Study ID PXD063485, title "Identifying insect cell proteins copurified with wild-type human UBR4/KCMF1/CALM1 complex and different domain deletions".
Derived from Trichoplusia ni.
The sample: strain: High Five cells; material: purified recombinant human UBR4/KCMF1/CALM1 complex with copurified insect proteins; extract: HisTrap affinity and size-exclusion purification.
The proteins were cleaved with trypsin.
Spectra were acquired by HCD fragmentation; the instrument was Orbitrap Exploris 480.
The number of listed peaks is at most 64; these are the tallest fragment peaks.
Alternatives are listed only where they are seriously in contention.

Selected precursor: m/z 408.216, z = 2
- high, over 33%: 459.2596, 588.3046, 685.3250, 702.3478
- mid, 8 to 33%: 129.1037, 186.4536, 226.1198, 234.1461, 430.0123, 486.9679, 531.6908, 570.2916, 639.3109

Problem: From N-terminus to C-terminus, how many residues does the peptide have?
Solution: Peptide length = 7 residues.

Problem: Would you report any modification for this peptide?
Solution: Modifications to report: none.

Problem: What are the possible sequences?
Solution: {"INEPQSK": 0.99}

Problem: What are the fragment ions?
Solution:
  234.1461 y2
  459.2596 y4
  588.3046 y5
  702.3478 y6
  129.1037 y1-H2O
  570.2916 y5-H2O
  685.3250 y6-NH3
  226.1198 int(PQ)

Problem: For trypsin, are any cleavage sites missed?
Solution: Zero missed sites.